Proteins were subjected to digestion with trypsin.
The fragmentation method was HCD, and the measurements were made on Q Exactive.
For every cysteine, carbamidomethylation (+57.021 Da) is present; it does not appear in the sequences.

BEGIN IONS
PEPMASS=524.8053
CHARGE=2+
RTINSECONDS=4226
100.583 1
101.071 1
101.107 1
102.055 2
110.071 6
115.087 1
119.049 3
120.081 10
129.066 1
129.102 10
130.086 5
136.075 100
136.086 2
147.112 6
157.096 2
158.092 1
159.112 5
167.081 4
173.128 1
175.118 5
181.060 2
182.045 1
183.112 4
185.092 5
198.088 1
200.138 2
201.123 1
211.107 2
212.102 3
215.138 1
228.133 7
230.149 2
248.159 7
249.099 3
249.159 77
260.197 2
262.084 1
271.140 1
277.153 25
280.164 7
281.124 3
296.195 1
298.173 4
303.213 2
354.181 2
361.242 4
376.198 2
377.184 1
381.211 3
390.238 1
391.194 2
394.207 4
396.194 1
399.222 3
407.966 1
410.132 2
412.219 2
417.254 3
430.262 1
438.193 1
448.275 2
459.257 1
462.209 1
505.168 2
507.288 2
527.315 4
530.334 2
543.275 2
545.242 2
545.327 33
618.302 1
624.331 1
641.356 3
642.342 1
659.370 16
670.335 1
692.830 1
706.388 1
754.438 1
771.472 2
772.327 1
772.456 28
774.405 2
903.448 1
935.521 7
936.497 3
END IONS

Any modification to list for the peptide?
No reportable modification.

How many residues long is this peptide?
It has 9 residues.

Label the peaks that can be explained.
147.11 [y1]; 248.16 [y2]; 361.24 [y3]; 448.28 [y4]; 545.33 [y5]; 659.37 [y6]; 772.46 [y7]; 935.52 [y8]; 277.15 [b2]; 390.24 [b3]; 129.10 [y1-H2O]; 130.09 [y1-NH3]; 230.15 [y2-H2O]; 430.26 [y4-H2O]; 527.32 [y5-H2O]; 641.36 [y6-H2O]; 642.34 [y6-NH3]; 754.44 [y7-H2O]; 459.26 [y8-H2O(2+)]; 249.16 [a2]; 157.10 [int(PS-CO)]; 167.08 [int(PS-H2O)]; 173.13 [int(SL-CO)]; 183.11 [int(SL-H2O)]; 185.09 [int(PS)]; 200.14 [int(LN-CO)]; 201.12 [int(SL)]; 212.10 [int(NP)]; 215.14 [int(LT)]; 228.13 [int(LN)]; 280.16 [int(PSL-H2O)]; 298.17 [int(PSL)]; 391.19 [int(YLN)]; 399.22 [int(PSLT)]; 412.22 [int(LNPS)]; 101.11 [immonium K]; 136.08 [immonium Y]

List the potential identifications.
LYLNPSLTK (almost certain, 99%)

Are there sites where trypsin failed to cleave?
The peptide contains none.